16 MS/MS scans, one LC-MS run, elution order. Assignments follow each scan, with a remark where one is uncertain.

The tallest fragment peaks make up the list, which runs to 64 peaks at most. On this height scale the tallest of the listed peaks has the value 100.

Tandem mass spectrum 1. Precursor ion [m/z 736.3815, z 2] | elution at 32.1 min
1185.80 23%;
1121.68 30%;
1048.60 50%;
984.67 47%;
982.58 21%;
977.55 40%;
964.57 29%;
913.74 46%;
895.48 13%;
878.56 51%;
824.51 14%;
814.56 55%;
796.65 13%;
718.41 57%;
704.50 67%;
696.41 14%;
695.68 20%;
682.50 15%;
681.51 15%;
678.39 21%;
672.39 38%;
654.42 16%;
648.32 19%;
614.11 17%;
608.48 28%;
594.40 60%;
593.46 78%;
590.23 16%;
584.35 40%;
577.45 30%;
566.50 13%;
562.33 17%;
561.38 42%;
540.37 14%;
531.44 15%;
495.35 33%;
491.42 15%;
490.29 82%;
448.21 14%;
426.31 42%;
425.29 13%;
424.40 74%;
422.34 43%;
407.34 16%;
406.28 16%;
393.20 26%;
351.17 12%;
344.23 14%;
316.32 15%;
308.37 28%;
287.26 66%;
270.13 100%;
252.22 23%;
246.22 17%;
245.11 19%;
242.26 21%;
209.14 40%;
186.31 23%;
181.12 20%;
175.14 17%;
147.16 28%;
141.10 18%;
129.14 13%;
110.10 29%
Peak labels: 110.10 is imm. H, 129.14 is y1-H2O, 147.16 is y1, 246.22 is y2, 270.13 is b2-NH3, 287.26 is b2, 393.20 is y3, 406.28 is b3-H2O, 424.40 is b3, 425.29 is b3 13C, 490.29 is y4, 491.42 is y4 13C, 495.35 is b4, 540.37 is b10^2, 566.50 is a5, 577.45 is y5 or b5-NH3, 593.46 is y11^2, 614.11 is b11^2, 648.32 is y6, 678.39 is b6-NH3, 824.51 is b7, 878.56 is y8, 895.48 is b8, 964.57 is b9-H2O, 977.55 is y9, 982.58 is b9, 1048.60 is y10, 1185.80 is y11
Best hit: TK[+57.0215]HAVTEASPM[+15.9949]VK
Confidence: moderate, 70%
Next best: anything else (very low, 30%)

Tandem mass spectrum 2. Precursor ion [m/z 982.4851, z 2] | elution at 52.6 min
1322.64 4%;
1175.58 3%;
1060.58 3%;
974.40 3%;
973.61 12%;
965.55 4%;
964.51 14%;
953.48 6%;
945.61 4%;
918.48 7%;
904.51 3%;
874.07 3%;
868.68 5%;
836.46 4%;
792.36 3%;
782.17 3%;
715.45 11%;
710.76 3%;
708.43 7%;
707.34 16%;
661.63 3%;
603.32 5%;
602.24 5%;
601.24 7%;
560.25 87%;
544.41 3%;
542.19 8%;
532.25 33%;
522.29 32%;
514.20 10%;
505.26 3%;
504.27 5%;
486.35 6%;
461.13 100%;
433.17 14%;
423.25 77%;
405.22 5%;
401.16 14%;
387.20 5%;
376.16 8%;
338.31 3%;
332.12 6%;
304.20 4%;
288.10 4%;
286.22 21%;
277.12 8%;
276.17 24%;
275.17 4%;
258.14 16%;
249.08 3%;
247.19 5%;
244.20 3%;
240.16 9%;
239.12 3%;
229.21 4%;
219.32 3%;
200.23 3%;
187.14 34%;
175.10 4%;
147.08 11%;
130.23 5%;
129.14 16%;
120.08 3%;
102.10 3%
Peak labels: 120.08 is imm. F, 129.14 is y1-H2O, 147.08 is y1, 200.23 is y2-H2O, 229.21 is b2, 258.14 is a3, 286.22 is b3, 401.16 is b4, 486.35 is a5, 514.20 is b5, 544.41 is y4, 904.51 is b8, 945.61 is y8, 973.61 is p-H2O^2, 1060.58 is y9, 1175.58 is y10, 1322.64 is y11
Best hit: IDGDLKFDDTTGK[+14.0157]YYAK
Confidence: moderate, 80%
Next best: anything else (very low, 20%)

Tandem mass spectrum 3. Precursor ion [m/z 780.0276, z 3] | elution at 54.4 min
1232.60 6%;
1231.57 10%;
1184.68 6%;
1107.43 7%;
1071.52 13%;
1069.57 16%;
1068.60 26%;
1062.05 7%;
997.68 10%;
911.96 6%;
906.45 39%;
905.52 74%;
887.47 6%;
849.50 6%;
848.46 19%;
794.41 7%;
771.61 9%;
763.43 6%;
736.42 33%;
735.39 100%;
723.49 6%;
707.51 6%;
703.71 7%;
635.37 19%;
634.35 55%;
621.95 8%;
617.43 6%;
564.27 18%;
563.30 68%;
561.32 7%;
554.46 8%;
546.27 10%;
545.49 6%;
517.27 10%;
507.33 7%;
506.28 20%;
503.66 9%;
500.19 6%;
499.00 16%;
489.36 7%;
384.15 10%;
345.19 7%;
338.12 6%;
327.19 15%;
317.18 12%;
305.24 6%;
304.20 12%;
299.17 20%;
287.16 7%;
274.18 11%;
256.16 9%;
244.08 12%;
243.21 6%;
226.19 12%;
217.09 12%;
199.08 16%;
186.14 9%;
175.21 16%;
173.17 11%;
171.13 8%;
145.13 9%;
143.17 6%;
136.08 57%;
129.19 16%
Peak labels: 136.08 is imm. Y, 173.17 is b4^2, 175.21 is y1, 199.08 is b2-H2O, 217.09 is b2, 256.16 is b3-H2O, 274.18 is b3, 317.18 is a4, 327.19 is b4-H2O, 338.12 is y2, 345.19 is b4, 384.15 is b5-H2O, 506.28 is y4, 507.33 is y4 13C, 517.27 is b6, 546.27 is y5-NH3, 554.46 is b11^2, 563.30 is y5, 564.27 is y5 13C, 634.35 is y6, 635.37 is y6 13C, 735.39 is y7, 736.42 is y7 13C, 794.41 is b8, 848.46 is y8, 849.50 is y8 13C, 887.47 is y9-H2O, 905.52 is y9, 906.45 is y9 13C, 997.68 is y18^2, 1068.60 is y10, 1069.57 is y10 13C, 1107.43 is b11, 1231.57 is y11, 1232.60 is y11 13C
Best hit: TN[+0.9840]GAGDYNKGQYYGITAGPAYR
Confidence: very high, 98%
Modifications: deamidation on N2; Theoretical neutral mass: 2337.0662 Da; Precursor mass error: -2.2 ppm; Explained intensity: 75%

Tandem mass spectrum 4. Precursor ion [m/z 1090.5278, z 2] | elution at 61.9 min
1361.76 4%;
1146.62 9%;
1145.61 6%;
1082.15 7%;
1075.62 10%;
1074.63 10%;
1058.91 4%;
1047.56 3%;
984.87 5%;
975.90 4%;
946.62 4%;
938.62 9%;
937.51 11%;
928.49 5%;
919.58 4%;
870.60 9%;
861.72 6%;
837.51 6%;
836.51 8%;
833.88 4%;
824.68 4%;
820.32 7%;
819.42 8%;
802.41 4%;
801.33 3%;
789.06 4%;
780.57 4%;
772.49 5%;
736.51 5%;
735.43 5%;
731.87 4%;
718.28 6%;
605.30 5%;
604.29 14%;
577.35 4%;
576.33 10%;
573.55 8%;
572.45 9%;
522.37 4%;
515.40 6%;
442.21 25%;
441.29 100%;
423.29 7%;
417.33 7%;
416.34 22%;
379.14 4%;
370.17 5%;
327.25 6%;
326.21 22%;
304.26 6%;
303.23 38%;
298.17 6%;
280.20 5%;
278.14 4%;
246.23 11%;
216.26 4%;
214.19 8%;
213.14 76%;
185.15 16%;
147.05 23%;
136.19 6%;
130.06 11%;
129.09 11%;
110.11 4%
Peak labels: 110.11 is imm. H, 129.09 is y1-H2O, 130.06 is y1-NH3, 136.19 is imm. Y, 147.05 is y1, 185.15 is a2, 213.14 is b2, 246.23 is y2, 298.17 is a3, 303.23 is y3, 326.21 is b3, 416.34 is y4, 417.33 is y4 13C, 423.29 is b4-H2O, 441.29 is b4, 442.21 is b4 13C, 515.40 is y5, 572.45 is y6, 576.33 is a5, 604.29 is b5, 605.30 is b5 13C, 718.28 is b6, 731.87 is y14^2, 735.43 is y7, 789.06 is y15^2, 801.33 is b7-H2O, 802.41 is b7-NH3, 819.42 is b7, 836.51 is y8, 870.60 is y16^2, 919.58 is y9-H2O, 937.51 is y9, 1074.63 is y10, 1145.61 is y11, 1361.76 is y13
Best hit: [+26.0157]-ADIDYNTSEAHTTYGVIGVK
Confidence: high, 90%
Modifications: an acetaldehyde adduct on the N-terminus; Theoretical neutral mass: 2179.0433 Da; Precursor mass error: -1.0 ppm; Explained intensity: 77%

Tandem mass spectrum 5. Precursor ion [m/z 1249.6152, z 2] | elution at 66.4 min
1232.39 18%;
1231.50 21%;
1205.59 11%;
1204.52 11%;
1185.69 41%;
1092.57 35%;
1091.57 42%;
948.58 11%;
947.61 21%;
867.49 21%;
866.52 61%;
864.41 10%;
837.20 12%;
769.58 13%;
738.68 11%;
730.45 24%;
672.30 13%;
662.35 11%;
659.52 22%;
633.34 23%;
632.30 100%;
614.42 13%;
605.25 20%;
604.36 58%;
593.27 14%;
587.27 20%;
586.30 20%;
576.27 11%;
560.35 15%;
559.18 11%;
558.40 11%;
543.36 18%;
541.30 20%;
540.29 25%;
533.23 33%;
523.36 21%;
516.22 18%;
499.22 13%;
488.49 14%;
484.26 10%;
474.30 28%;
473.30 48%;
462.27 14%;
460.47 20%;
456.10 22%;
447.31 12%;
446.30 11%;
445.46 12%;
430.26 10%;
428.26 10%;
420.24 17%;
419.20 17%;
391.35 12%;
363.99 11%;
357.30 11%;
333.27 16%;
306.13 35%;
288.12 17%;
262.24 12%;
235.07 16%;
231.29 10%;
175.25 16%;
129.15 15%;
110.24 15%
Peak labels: 110.24 is imm. H, 129.15 is y1-H2O, 288.12 is b3-H2O, 306.13 is b3, 419.20 is b4, 516.22 is b5-NH3, 533.23 is b5, 576.27 is a6, 586.30 is b6-H2O, 604.36 is b6, 605.25 is b6 13C, 632.30 is y6, 633.34 is y6 13C, 866.52 is y8, 867.49 is y8 13C, 947.61 is y18^2, 1091.57 is y10, 1092.57 is y10 13C
Best hit: ASM[+15.9949]INAPLSSASFLPQPHPGNC[+57.0215]GK picked at isotope +1
Confidence: high, 90%
Modifications: oxidation on M3 and carbamidomethylation on C22; Theoretical neutral mass: 2496.1890 Da; Explained intensity: 43%

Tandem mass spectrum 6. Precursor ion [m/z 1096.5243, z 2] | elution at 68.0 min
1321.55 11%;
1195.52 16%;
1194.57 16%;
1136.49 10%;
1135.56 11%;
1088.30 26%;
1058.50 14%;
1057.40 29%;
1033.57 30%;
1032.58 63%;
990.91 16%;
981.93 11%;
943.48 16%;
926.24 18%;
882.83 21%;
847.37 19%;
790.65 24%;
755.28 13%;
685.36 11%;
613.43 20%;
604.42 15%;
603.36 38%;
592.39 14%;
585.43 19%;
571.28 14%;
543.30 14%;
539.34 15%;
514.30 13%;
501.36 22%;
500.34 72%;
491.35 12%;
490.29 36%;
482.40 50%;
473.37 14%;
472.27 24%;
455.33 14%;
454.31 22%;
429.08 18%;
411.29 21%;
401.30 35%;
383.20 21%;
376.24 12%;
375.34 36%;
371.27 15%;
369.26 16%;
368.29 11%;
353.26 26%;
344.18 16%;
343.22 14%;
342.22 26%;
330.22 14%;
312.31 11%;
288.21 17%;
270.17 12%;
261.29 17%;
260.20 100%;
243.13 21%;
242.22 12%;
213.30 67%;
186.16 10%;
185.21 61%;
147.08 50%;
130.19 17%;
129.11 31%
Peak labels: 129.11 is y1-H2O, 147.08 is y1, 185.21 is a2, 213.30 is b2, 242.22 is y2-H2O, 260.20 is y2, 342.22 is b3, 375.34 is y3, 376.24 is y3 13C, 401.30 is a4, 411.29 is b4-H2O, 472.27 is a5 or y4-H2O, 482.40 is b5-H2O, 490.29 is y4, 491.35 is y4 13C, 500.34 is b5, 501.36 is b5 13C, 585.43 is a6, 603.36 is y5, 604.42 is y5 13C, 613.43 is b6, 790.65 is y15^2, 943.48 is y9, 1057.40 is y10, 1058.50 is y10 13C, 1135.56 is b11, 1194.57 is y11
Best hit: VLESAIANAEHND[-18.0106]GADIDDLK
Confidence: low, 40%
Next best: VLESAIANAEHNDGAD[-18.0106]IDDLK (very low, 35%); VLESAIANAEHNDGADID[-18.0106]DLK (very low, 15%); anything else (very low, 10%)
Too few site-determining ions to place the modification firmly.

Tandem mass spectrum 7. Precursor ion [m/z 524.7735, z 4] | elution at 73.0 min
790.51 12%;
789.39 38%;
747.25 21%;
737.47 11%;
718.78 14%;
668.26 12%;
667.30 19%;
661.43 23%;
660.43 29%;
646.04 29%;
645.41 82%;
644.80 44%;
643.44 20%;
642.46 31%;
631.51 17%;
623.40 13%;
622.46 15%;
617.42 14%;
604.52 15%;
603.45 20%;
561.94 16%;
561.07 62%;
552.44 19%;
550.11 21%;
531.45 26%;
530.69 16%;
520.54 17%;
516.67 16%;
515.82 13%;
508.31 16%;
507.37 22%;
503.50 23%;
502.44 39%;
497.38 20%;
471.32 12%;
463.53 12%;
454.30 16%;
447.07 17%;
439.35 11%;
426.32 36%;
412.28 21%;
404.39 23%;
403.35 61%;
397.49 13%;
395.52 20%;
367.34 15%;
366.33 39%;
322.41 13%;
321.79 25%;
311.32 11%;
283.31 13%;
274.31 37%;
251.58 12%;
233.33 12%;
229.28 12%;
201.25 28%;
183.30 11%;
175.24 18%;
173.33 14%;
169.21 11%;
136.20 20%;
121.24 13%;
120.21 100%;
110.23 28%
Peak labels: 110.23 is imm. H, 120.21 is imm. F, 175.24 is y1, 201.25 is a2, 229.28 is b2, 274.31 is y2, 366.33 is b3, 403.35 is y3, 404.39 is y3 13C, 502.44 is y4, 561.07 is b9^2, 603.45 is y5, 642.46 is y6-H2O, 644.80 is b11^2, 660.43 is y6, 667.30 is b5, 747.25 is b13^2
Best hit: DLHWDIRPSPAFGTVEVR picked at isotope +1
Confidence: very high, 99%
Modifications: none; Theoretical neutral mass: 2094.0647 Da; Explained intensity: 41%

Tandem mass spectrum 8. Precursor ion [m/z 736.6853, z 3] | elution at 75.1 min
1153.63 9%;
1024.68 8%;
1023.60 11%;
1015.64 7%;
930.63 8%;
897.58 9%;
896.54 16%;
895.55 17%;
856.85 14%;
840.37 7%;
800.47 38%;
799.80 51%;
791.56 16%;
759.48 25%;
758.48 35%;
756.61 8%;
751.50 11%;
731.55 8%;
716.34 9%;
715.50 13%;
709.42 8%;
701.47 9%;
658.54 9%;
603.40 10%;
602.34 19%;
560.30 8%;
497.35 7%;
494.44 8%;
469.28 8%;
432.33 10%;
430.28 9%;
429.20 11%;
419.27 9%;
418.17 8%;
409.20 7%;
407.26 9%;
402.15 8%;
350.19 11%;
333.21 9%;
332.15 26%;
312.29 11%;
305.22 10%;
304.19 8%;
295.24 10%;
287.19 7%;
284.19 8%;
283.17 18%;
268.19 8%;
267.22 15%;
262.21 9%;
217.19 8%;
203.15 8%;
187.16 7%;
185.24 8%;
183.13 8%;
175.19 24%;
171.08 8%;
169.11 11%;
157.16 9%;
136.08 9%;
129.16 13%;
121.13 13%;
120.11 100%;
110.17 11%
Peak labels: 110.17 is imm. H, 120.11 is imm. F, 136.08 is imm. Y, 157.16 is y1-H2O, 175.19 is y1, 185.24 is b2-H2O, 203.15 is b2, 332.15 is b3-H2O, 350.19 is b3, 432.33 is y4, 469.28 is a4, 497.35 is b4, 602.34 is y6, 658.54 is y12^2, 701.47 is y7, 715.50 is y13^2, 758.48 is y8, 799.80 is y15^2, 895.55 is y9, 1023.60 is y10, 1024.68 is y10 13C
Best hit: N[+0.9840]SFFNPANYEQHGVGLASVR
Confidence: high, 90%
Modifications: deamidation on N1; Theoretical neutral mass: 2207.0396 Da; Precursor mass error: -2.5 ppm; Explained intensity: 46%

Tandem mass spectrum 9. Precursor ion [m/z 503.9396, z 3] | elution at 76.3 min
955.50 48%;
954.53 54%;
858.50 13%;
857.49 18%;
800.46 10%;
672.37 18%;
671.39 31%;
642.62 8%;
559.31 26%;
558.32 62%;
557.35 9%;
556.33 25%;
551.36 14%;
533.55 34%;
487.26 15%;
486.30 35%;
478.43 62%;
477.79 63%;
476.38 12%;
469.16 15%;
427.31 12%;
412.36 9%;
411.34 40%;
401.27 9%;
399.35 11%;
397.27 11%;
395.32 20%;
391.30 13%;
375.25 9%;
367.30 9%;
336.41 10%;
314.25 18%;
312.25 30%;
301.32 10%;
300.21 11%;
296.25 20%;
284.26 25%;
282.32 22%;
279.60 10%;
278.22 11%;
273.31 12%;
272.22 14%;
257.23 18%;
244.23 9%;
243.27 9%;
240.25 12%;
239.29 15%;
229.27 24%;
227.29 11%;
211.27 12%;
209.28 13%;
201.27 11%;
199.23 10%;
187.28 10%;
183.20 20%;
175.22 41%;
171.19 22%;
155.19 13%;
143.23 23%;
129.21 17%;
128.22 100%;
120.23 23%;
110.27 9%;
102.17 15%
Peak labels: 120.23 is imm. F, 128.22 is a1, 175.22 is y1, 229.27 is a2, 257.23 is b2, 312.25 is y2, 314.25 is b3, 336.41 is y5^2, 411.34 is y3, 412.36 is y3 13C, 427.31 is b4, 477.79 is y8^2, 556.33 is b5, 557.35 is b5 13C, 558.32 is y4, 559.31 is y4 13C, 671.39 is y5, 672.37 is y5 13C, 800.46 is y6, 857.49 is y7, 858.50 is y7 13C, 954.53 is y8
Best hit: [+42.0106]-LTGLEPGELFVHR
Confidence: high, 85%
Next best: anything else (very low, 15%)
Modifications: acetylation on the N-terminus; Theoretical neutral mass: 1508.7987 Da; Precursor mass error: -1.2 ppm; Explained intensity: 49%

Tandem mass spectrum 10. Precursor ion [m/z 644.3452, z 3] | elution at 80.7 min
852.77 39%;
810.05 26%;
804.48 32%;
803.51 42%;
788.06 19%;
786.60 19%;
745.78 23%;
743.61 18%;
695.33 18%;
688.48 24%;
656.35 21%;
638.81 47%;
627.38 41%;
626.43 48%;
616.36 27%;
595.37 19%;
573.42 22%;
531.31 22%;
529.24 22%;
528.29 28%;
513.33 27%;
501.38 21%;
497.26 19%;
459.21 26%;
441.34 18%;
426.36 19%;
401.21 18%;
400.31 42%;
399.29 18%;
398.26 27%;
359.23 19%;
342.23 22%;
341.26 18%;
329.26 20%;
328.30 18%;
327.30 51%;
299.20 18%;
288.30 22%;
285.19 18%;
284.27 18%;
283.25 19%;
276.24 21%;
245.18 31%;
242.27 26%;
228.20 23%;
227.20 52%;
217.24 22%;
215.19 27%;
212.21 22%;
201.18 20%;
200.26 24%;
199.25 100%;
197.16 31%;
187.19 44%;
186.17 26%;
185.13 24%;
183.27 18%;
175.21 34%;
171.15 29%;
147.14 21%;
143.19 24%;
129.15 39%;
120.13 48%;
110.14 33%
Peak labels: 110.14 is imm. H, 120.13 is imm. F, 175.21 is y1, 199.25 is a2, 227.20 is b2, 285.19 is y2-H2O, 400.31 is y3, 441.34 is b8^2, 528.29 is y4, 656.35 is y5, 803.51 is y6, 852.77 is y14^2
Best hit: LLTPAHFTFVFQQPQR picked at isotope +1
Confidence: low, 60%
Next best: anything else (low, 40%)

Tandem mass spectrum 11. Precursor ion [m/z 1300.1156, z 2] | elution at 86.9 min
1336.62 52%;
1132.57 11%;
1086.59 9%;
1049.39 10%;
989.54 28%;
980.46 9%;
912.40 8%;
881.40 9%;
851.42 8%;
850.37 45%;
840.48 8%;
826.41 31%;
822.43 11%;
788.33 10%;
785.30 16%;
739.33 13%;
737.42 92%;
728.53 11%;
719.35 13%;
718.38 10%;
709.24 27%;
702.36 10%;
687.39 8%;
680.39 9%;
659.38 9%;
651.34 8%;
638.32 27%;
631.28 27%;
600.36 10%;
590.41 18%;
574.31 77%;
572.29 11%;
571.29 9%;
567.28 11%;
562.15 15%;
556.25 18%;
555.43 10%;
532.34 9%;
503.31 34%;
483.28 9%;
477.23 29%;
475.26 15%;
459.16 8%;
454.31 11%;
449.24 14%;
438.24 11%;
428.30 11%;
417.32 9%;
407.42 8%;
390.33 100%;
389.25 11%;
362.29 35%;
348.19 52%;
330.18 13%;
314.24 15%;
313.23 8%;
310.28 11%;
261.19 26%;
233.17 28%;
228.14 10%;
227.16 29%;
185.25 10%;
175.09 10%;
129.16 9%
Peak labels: 129.16 is y1-H2O, 233.17 is a2, 261.19 is b2, 310.28 is y2, 330.18 is b3-H2O, 348.19 is b3, 417.32 is a4, 438.24 is y3, 556.25 is b5-H2O, 567.28 is y4, 574.31 is b5, 638.32 is y5, 719.35 is b6-H2O, 737.42 is b6, 739.33 is y6, 822.43 is a7, 826.41 is y7, 850.37 is b7, 851.42 is b7 13C, 989.54 is y8, 1049.39 is b9, 1132.57 is b10-H2O, 1336.62 is y11
Best hit: [+26.0157]-YASPEYIQATLPSYYSTAEQYK
Confidence: high, 90%
Modifications: an acetaldehyde adduct on the N-terminus; Theoretical neutral mass: 2598.2166 Da; Precursor mass error: +0.0 ppm; Explained intensity: 49%

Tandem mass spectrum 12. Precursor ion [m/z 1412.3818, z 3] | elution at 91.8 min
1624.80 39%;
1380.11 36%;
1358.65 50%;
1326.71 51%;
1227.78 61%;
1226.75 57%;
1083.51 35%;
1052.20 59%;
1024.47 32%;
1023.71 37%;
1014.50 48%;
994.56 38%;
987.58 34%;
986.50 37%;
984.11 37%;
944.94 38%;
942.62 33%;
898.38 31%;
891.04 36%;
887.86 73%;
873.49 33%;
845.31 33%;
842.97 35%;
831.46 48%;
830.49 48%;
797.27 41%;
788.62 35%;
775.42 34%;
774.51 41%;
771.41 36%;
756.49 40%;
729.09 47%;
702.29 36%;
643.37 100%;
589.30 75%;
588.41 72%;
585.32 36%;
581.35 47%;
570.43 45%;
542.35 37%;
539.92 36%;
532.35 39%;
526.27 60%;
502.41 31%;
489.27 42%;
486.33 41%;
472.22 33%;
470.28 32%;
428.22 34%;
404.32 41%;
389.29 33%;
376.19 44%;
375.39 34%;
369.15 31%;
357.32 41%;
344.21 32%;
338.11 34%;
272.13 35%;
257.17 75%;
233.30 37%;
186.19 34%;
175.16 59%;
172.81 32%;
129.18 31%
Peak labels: 175.16 is y1, 186.19 is b2, 257.17 is b3, 389.29 is y3, 404.32 is b4, 526.27 is y4, 774.51 is b7, 873.49 is b8, 986.50 is b9, 1083.51 is b10, 1326.71 is y22^2, 1624.80 is y27^2
Best hit: GQAFLQEVLPPQHHC[+57.0215]LHQLWSSLSTAEKDQLEHITR picked at isotope +1
Confidence: high, 90%
Modifications: carbamidomethylation on C15; Theoretical neutral mass: 4233.1178 Da; Explained intensity: 20%

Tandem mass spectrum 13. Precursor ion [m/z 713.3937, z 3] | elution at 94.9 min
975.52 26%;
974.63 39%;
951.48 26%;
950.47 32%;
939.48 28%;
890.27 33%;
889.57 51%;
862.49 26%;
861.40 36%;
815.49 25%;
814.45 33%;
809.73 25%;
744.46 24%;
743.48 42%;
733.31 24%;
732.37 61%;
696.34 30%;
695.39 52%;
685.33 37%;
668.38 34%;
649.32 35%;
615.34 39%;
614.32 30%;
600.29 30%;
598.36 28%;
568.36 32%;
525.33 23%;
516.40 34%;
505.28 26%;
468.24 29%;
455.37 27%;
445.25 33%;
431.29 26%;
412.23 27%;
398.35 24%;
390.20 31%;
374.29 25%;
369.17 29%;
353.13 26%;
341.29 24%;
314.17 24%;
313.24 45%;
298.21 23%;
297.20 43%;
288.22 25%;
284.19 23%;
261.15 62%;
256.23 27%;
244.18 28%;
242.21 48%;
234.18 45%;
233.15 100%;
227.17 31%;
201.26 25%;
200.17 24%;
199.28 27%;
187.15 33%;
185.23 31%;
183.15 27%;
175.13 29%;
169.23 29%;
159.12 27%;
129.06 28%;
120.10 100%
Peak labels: 159.12 is imm. W, 242.21 is b2, 313.24 is b3, 390.20 is y3, 398.35 is a4, 431.29 is y8^2, 505.28 is y4, 568.36 is b6, 732.37 is y7, 733.31 is y7 13C, 861.40 is y8, 862.49 is y8 13C, 974.63 is y9, 975.52 is y9 13C
Best hit: LQAIAAPAQVSLLEGGIDGWK picked at isotope +1
Confidence: high, 90%
Modifications: none; Theoretical neutral mass: 2136.1579 Da; Explained intensity: 22%

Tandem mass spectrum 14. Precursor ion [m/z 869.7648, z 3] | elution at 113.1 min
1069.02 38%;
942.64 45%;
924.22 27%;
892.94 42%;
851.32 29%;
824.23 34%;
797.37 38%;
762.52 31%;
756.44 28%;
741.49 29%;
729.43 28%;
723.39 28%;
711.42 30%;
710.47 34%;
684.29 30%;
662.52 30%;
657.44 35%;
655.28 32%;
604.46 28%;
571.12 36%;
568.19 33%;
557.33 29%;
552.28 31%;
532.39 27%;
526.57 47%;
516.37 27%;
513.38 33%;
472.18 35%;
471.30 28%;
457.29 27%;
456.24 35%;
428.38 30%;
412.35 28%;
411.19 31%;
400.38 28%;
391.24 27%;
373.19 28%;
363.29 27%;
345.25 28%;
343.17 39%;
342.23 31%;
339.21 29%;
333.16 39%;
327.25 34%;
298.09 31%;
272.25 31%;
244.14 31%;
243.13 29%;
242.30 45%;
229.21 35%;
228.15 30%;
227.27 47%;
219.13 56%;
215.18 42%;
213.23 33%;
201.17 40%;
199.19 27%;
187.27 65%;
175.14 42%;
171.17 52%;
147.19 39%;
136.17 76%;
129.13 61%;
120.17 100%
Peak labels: 120.17 is imm. F, 129.13 is y1-H2O, 147.19 is y1, 219.13 is b2, 327.25 is y3-H2O, 333.16 is b3, 345.25 is y3, 557.33 is b10^2, 662.52 is y13^2, 723.39 is b6, 797.37 is y7, 892.94 is y18^2, 942.64 is y19^2
Best hit: M[+15.9949]ANMC[+57.0215]VVSGFAVN[+0.9840]GVAALHSDLVVK picked at isotope +1
Confidence: high, 90%
Modifications: oxidation on M1, carbamidomethylation on C5 and deamidation on N13; Theoretical neutral mass: 2605.2703 Da; Explained intensity: 25%

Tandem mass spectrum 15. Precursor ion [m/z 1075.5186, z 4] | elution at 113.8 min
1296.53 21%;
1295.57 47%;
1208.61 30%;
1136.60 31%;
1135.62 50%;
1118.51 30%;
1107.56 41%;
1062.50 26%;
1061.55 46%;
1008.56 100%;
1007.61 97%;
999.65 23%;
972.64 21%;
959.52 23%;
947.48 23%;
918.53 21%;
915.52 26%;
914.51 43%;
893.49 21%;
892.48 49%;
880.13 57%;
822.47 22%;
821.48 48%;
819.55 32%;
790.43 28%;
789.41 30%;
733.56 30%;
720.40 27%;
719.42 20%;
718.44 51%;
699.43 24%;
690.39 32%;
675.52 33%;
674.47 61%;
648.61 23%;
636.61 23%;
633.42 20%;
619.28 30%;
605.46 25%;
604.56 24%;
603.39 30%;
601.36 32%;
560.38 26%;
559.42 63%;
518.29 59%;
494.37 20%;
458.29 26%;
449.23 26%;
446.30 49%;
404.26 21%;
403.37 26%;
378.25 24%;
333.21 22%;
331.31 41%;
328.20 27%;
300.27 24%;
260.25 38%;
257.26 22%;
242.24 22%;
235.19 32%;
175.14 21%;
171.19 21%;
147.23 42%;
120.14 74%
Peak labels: 120.14 is imm. F, 147.23 is y1, 235.19 is a2, 242.24 is y2-H2O, 260.25 is y2, 331.31 is y3, 378.25 is b3, 446.30 is y4, 449.23 is b4, 559.42 is y5, 560.38 is y5 13C, 648.61 is b11^2, 674.47 is y6, 675.52 is y6 13C, 718.44 is b6, 719.42 is b6 13C, 821.48 is y7, 822.47 is y7 13C, 880.13 is b15^2, 892.48 is y8, 893.49 is y8 13C, 914.51 is b8, 915.52 is b8 13C, 972.64 is b17^2, 1007.61 is y9, 1061.55 is b9, 1062.50 is b9 13C, 1135.62 is y10, 1136.60 is y10 13C, 1208.61 is b10, 1295.57 is b11, 1296.53 is b11 13C
Best hit: DFDAIRPVFFSTSQFGQAAPTFGDTSTGTLQDAFDLDALK picked at isotope +1
Confidence: high, 85%
Next best: anything else (very low, 15%)
Modifications: none; Theoretical neutral mass: 4297.0491 Da; Explained intensity: 57%

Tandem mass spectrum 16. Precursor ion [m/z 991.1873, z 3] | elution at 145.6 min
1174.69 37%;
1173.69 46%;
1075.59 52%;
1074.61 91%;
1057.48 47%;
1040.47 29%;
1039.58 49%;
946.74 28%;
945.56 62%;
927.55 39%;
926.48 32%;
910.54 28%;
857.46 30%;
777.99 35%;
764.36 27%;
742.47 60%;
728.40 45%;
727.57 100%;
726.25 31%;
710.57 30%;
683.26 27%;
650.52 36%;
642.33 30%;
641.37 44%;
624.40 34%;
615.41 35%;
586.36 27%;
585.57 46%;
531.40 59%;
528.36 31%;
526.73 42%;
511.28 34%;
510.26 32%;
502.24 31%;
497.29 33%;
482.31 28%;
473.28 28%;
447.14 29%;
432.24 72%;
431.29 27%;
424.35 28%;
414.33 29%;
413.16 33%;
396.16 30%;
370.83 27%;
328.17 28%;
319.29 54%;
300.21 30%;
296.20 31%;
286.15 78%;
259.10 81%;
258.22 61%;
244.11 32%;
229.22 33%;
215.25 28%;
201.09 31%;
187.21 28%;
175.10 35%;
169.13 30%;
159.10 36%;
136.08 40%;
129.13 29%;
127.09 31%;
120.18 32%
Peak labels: 129.13 is y1-H2O, 159.10 is imm. W, 319.29 is y3, 413.16 is b5, 432.24 is y4, 528.36 is b6, 531.40 is y5, 641.37 is b7, 727.57 is y7, 764.36 is b15^2, 857.46 is b9, 1057.48 is b11 or y19^2
Best hit: IGGNADLSESLLEEVTSLVEWPVVLTAK picked at isotope +2
Confidence: high, 90%
Modifications: none; Theoretical neutral mass: 2968.5645 Da; Explained intensity: 22%

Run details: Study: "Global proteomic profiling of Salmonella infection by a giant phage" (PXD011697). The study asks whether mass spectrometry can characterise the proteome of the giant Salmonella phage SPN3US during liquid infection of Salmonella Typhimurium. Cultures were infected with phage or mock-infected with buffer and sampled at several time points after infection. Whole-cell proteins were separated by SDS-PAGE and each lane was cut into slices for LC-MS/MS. Sample details: organism: Salmonella enterica serovar Typhimurium; material: cells; medium: M9CA medium with glucose. Proteolysis was carried out with trypsin. Tandem mass spectra were obtained on Orbitrap Fusion Lumos. MS2 resolution: low (0.5 m/z tolerance).